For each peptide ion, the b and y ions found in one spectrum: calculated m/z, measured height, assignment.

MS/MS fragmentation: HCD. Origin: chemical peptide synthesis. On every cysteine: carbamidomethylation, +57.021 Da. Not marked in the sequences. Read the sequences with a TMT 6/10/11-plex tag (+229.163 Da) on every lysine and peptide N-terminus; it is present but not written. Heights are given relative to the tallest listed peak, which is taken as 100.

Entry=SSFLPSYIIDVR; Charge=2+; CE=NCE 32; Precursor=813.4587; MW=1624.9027
# peak_mz,Rel. Int.,ion
1451.798,4,b11
1352.730,39,b10
1309.715,7,y11
1237.703,3,b9
1222.683,4,y10
1124.619,9,b8
1075.615,7,y9
1011.535,10,b7
962.531,27,y8
865.478,2,y7
848.472,5,b6
778.446,2,y6
761.440,2,b5
664.387,41,b4
551.303,21,b3
502.298,2,y4
404.234,7,b2
389.214,2,y3
317.202,10,b1
274.187,100,y2
175.119,15,y1
END

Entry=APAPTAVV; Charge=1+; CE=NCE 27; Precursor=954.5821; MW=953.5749
# peak_mz,Rel. Int.,ion
837.503,71,b7
738.435,48,b6
667.398,21,b5
654.382,100,y7
566.350,2,b4
557.329,3,y6
486.292,41,y5
469.297,89,b3
398.260,7,b2
301.207,59,b1
END

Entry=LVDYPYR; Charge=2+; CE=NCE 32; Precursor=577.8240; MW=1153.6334
# peak_mz,Rel. Int.,ion
980.529,9,b6
817.466,4,b5
812.394,7,y6
720.413,25,b4
713.325,4,y5
598.298,95,y4
557.350,100,b3
442.323,6,b2
435.235,4,y3
343.254,14,b1
175.119,21,y1
END

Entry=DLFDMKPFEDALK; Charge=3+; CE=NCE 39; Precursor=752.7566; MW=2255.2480
# peak_mz,Rel. Int.,ion
1696.866,2,b10
1208.675,5,b6
1048.588,64,y7
956.536,10,y12(2+)
951.535,9,y6
940.997,7,b12(2+)
899.994,9,y11(2+)
884.455,15,b11(2+)
851.417,15,b5
848.936,51,b10(2+)
826.460,8,y10(2+)
804.466,14,y5
791.423,12,b9(2+)
768.947,51,y9(2+)
726.902,8,b8(2+)
720.377,100,b4
703.426,10,y8(2+)
675.424,23,y4
653.367,4,b7(2+)
605.350,40,b3
604.841,57,b6(2+)
560.397,70,y3
524.797,3,y7(2+)
458.281,28,b2
376.276,50,y1
345.197,59,b1
END

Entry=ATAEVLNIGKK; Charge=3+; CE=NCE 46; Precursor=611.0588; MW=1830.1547
# peak_mz,Rel. Int.,ion
1130.766,5,y6
1041.614,5,b8
1017.682,5,y5
928.530,22,b7
903.639,7,y4
814.487,16,b6
790.555,20,y3
733.534,4,y2
701.403,40,b5
615.421,5,y7(2+)
602.335,100,b4
565.887,4,y6(2+)
509.345,3,y5(2+)
473.292,29,b3
452.323,3,y4(2+)
402.255,24,b2
395.781,2,y3(2+)
376.276,29,y1
301.207,30,b1
END

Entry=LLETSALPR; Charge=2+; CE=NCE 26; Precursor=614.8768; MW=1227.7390
# peak_mz,Rel. Int.,ion
957.582,100,b7
886.499,80,y8
844.498,76,b6
773.415,44,y7
686.429,10,b4
644.373,58,y6
585.381,48,b3
543.325,8,y5
456.338,25,b2
385.256,6,y3
343.254,62,b1
272.172,25,y2
228.650,3,y4(2+)
175.119,23,y1
END

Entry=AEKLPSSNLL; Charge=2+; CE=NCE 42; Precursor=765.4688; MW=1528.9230
# peak_mz,Rel. Int.,ion
1285.752,2,b8
1229.730,2,y9
1171.709,1,b7
900.592,16,b4
787.508,33,b3
699.922,7,b9(2+)
643.379,100,b8(2+)
615.369,2,y9(2+)
586.358,36,b7(2+)
542.842,43,b6(2+)
499.326,10,b5(2+)
430.250,56,b2
301.207,37,b1
245.186,10,y2
132.102,4,y1
END

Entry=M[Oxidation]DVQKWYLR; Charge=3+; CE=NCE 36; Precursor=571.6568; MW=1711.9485
# peak_mz,Rel. Int.,ion
994.604,5,y5
769.926,12,b8(2+)
713.384,12,b7(2+)
668.882,48,y8(2+)
637.346,10,y4
631.852,15,b6(2+)
611.369,100,y7(2+)
561.835,8,y6(2+)
538.812,28,b5(2+)
497.805,8,y5(2+)
492.233,10,b2
451.266,5,y3
288.203,8,y2
175.119,93,y1
END

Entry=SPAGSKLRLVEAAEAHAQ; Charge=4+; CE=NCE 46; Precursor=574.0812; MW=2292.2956
# peak_mz,Rel. Int.,ion
970.073,2,b15(2+)
934.554,26,b14(2+)
870.033,24,b13(2+)
834.514,31,b12(2+)
798.995,22,b11(2+)
734.474,3,b10(2+)
684.940,3,b9(2+)
647.051,21,b15(3+)
628.398,5,b8(2+)
623.372,100,b14(3+)
580.357,64,b13(3+)
556.678,53,b12(3+)
550.347,9,b7(2+)
542.314,5,b4
532.999,58,b11(3+)
493.805,25,b6(2+)
489.985,5,b10(3+)
485.292,8,b3
456.962,2,b9(3+)
426.210,4,y4
419.268,11,b8(3+)
355.172,9,y3
317.202,51,b1
218.114,26,y2
147.076,45,y1
END

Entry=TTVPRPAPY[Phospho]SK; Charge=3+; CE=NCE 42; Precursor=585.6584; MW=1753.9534
# peak_mz,Rel. Int.,ion
971.480,7,y6
874.427,2,y5
803.390,43,y4
712.879,3,y10(2+)
706.337,7,y3
628.387,2,b4
612.821,4,y8(2+)
531.334,43,b3
476.793,31,b7(2+)
463.308,100,y2
441.274,17,b6(2+)
432.266,23,b2
402.199,25,y4(2+)
392.748,26,b5(2+)
376.276,25,y1
331.218,10,b1
END

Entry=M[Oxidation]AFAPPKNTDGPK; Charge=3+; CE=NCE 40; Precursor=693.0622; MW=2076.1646
# peak_mz,Rel. Int.,ion
1700.974,4,y12
1482.868,2,y10
1411.831,10,y9
1314.778,8,y8
1217.725,3,y7
860.468,11,y6
850.990,8,y12(2+)
815.472,6,y11(2+)
774.418,2,b10(2+)
746.425,9,y5
741.938,14,y10(2+)
706.419,73,y9(2+)
657.893,15,y8(2+)
645.377,10,y4
609.366,3,y7(2+)
595.311,8,b3
530.350,100,y3
473.328,14,y2
448.243,6,b2
377.206,8,b1
376.276,18,y1
END

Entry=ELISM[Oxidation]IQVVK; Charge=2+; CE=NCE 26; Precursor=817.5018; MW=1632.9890
# peak_mz,Rel. Int.,ion
1275.791,18,y9
1258.728,37,b9
1162.707,21,y8
1159.659,27,b8
1060.591,22,b7
1049.623,58,y7
962.591,11,y6
932.532,28,b6
819.448,23,b5
815.555,32,y5
702.471,43,y4
672.413,33,b4
638.399,2,y9(2+)
585.381,92,b3
574.413,33,y3
475.344,57,y2
472.297,68,b2
376.276,100,y1
359.213,48,b1
END

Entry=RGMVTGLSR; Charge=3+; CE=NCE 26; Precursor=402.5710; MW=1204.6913
# peak_mz,Rel. Int.,ion
831.471,10,b6
820.435,8,y8
763.413,8,y7
673.402,3,b4
632.373,16,y6
574.333,4,b3
533.304,100,y5
516.297,71,b8(2+)
472.781,61,b7(2+)
432.257,73,y4
416.239,41,b6(2+)
387.728,15,b5(2+)
375.235,12,y3
337.204,13,b4(2+)
287.670,13,b3(2+)
267.156,14,y5(2+)
262.151,10,y2
222.150,8,b2(2+)
193.639,11,b1(2+)
175.119,55,y1
END

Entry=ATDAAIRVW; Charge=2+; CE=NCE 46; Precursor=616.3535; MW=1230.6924
# peak_mz,Rel. Int.,ion
931.500,3,y8
830.452,3,y7
772.440,17,b6
715.425,40,y6
659.356,95,b5
644.388,5,y5
588.319,92,b4
573.351,4,y4
517.282,100,b3
464.774,7,b7(2+)
460.267,7,y3
402.255,7,b2
304.166,5,y2
301.207,18,b1
205.097,14,y1
END